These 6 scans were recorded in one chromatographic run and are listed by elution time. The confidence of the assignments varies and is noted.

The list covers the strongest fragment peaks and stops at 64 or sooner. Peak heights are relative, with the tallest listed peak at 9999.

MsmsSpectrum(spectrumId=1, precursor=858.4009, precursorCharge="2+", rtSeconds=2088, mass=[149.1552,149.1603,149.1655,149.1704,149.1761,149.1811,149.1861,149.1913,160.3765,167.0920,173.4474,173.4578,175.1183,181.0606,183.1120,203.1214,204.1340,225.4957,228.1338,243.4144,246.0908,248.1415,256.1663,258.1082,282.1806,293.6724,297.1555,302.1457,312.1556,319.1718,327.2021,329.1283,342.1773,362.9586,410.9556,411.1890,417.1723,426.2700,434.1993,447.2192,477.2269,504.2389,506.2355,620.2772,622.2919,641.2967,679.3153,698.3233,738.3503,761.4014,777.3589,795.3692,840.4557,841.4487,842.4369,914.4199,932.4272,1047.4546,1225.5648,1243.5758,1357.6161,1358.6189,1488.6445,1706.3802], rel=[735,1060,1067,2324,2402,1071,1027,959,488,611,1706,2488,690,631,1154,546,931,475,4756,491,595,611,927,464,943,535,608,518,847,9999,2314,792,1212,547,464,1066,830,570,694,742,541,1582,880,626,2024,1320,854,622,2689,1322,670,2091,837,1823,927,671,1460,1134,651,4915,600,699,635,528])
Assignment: GAVMNPVDHPH[Carbamidomethyl]GGGEGK
Posterior probability: 45%
Lower-ranked matches: GAVMNPVDH[Carbamidomethyl]PHGGGEGK (25%)
Localization is not certain.
Ions assigned for the leading candidate: y2 +GK at 204.1340; y5 +GGE at 447.2192; y6 +G at 504.2389; y7 +H[Carbamidomethyl] at 698.3233; y8 +P at 795.3692; y9 +H at 932.4272; y10 +D at 1047.4546; y12 +PV at 1243.5758; y12^2+ at 622.2919; y13 +N at 1357.6161; y13^2+ at 679.3153; y14 +M at 1488.6445; b3 +GAV at 228.1338; y8-H2O at 777.3589; y9-H2O at 914.4199; y12-H2O at 1225.5648; int PVD at 312.1556; y13 iso1 at 1358.6189

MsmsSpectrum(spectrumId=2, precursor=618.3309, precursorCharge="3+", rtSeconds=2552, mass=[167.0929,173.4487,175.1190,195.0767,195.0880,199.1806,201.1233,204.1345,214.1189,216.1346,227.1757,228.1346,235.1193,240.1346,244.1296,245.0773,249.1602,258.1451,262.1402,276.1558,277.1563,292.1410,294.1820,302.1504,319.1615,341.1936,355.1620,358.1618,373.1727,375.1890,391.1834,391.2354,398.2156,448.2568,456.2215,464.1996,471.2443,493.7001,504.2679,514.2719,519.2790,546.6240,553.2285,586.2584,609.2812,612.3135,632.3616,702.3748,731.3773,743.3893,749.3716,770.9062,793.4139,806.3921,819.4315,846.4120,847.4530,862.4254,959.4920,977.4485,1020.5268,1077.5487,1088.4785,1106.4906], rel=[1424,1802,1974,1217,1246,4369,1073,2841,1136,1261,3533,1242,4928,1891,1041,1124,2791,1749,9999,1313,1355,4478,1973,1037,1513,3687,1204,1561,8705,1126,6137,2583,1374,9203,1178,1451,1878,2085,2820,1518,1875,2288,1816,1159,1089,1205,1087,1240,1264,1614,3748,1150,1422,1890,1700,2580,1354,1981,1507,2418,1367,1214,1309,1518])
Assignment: unidentified

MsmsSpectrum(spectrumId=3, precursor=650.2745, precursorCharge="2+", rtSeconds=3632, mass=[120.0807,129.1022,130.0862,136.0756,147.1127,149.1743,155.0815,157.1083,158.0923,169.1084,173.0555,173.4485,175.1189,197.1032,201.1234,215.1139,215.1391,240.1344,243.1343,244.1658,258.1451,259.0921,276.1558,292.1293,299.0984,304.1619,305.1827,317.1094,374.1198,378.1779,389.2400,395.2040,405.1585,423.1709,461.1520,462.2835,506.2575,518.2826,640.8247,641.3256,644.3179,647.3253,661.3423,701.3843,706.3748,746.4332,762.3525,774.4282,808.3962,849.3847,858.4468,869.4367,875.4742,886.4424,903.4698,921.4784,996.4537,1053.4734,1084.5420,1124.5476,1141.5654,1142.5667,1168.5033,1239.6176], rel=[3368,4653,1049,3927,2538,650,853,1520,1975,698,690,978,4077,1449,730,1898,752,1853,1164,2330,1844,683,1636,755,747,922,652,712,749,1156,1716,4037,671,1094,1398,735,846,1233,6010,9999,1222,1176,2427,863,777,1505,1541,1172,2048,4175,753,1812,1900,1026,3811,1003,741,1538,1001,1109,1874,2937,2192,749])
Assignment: MN[Deamidated]GFSDEEIEK
Posterior probability: 99%
Ions assigned: y1 +K at 147.1127; y2 +E at 276.1558; y3 +I at 389.2400; y4 +E at 518.2826; y5 +E at 647.3253; y6 +D at 762.3525; y7 +S at 849.3847; y8 +F at 996.4537; y9 +G at 1053.4734; y10 +N[Deamidated] at 1168.5033; y1-H2O at 129.1022; y1-NH3 at 130.0862; y2-H2O at 258.1451; int GFS at 292.1293; int DEE at 374.1198; int SDEE at 461.1520; imm(F) at 120.0807

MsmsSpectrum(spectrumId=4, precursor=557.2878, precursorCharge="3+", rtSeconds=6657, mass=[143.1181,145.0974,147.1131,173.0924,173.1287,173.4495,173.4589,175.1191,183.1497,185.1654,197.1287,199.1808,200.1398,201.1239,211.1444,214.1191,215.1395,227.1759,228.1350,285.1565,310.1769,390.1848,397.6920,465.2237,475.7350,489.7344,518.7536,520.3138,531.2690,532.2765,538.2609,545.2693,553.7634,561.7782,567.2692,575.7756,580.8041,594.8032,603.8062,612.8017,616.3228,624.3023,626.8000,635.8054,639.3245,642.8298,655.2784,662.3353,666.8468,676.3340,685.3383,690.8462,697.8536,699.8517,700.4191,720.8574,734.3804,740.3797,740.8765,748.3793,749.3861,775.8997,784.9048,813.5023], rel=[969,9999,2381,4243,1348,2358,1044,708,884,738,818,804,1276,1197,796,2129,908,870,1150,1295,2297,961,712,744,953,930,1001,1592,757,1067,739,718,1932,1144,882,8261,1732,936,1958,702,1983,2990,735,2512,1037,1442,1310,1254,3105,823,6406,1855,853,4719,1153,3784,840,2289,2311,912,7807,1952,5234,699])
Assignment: TAVNLLESLGNPIYK with a calcium ion in place of two protons (+37.947 Da) (unlocalised)
Posterior probability: 90%
Ions assigned: y1 +K at 147.1131; y2 +Y at 310.1769; y4 +PI at 520.3138; y11^2+ at 642.8298; y12^2+ +N at 699.8517; y13^2+ +V at 749.3861; y14^2+ +A at 784.9048; b2 +TA at 173.0924; y12-H2O^2+ at 690.8462; y13-H2O^2+ at 740.3797; y13-NH3^2+ at 740.8765; y14-H2O^2+ at 775.8997; a2 at 145.0974; int AVN at 285.1565

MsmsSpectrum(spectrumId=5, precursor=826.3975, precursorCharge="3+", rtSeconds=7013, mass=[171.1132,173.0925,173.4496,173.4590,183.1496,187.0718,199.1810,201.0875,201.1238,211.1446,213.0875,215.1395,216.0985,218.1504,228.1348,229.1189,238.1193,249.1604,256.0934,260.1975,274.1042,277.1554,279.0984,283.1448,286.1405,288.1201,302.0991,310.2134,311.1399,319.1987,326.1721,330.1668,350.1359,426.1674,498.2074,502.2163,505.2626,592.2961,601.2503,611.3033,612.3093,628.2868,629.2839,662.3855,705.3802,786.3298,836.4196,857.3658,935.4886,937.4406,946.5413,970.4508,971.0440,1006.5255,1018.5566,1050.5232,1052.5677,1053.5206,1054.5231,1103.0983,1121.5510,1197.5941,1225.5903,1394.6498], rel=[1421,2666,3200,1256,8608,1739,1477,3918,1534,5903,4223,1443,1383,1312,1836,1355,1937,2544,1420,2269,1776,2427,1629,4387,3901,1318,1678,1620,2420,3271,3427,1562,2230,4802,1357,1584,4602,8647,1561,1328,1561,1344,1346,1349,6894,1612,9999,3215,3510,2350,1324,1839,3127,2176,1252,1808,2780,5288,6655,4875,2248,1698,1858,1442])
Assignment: AEAN[Deamidated]DVANAILDGTDAVMLSGETAK
Posterior probability: 45%
Lower-ranked matches: AEAN[Deamidated]DVANAIIDGTDAVMLSGETAK (45%)
These differ only by I and L, which have the same mass.
Ions assigned for the leading candidate: y2 +AK at 218.1504; y3 +T at 319.1987; y5 +GE at 505.2626; y6 +S at 592.2961; y7 +L at 705.3802; y8 +M at 836.4196; y9 +V at 935.4886; y10 +A at 1006.5255; y11 +D at 1121.5510; y14 +DGT at 1394.6498; b2 +AE at 201.0875; b6 at 601.2503; b8 +AN at 786.3298; b9 +A at 857.3658; b10 +I at 970.4508; y2-NH3 at 201.1238; a2 at 173.0925; int DGT-H2O at 256.0934; int DGT at 274.1042; int DVA at 286.1405; int TDA at 288.1201; int AN[Deamidated]D at 302.0991

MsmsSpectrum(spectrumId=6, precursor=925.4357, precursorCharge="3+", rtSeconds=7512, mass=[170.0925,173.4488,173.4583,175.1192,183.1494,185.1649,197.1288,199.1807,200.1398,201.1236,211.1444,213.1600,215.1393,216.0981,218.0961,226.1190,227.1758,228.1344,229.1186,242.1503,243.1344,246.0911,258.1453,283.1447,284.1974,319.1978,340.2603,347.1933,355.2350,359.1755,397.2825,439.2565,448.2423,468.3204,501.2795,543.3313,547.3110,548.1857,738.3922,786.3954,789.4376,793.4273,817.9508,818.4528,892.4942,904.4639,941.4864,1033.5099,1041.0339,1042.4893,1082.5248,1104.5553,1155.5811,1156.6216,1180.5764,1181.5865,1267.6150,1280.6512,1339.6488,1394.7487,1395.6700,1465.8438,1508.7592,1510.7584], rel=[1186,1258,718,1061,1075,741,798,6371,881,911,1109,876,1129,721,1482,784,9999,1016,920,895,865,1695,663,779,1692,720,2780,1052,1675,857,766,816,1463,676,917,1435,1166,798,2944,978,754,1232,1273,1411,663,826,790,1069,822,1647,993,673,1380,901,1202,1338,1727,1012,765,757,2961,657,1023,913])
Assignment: SGAPVSM[Oxidation]PGMMDTILNLGFNDYVAEK picked at isotope +1
Posterior probability: 25%
Lower-ranked matches: SGAPVSMPGMM[Oxidation]DTILNLGFNDYVAEK picked at isotope +1 (20%); SGAPVSMPGM[Oxidation]MDTILNLGFNDYVAEK picked at isotope +1 (15%)
Localization is not certain.
Ions assigned for the leading candidate: y3 +AEK at 347.1933; y9 at 1042.4893; y10 +L at 1155.5811; b3 +SGA at 216.0981; y2-H2O at 258.1453

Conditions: Material from Fusobacterium nucleatum subsp. nucleatum ATCC 23726 was analysed. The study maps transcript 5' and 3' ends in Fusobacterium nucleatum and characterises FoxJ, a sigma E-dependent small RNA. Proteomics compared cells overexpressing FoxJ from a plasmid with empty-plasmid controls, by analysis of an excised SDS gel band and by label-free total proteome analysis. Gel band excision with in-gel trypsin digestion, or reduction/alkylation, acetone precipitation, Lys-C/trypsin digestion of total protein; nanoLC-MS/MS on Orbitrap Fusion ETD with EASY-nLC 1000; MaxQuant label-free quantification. The sample: strain: ATCC 23726; material: cells; genome: NZ_CP028109.1. The protease here was trypsin. Instrument: Orbitrap Fusion, HCD.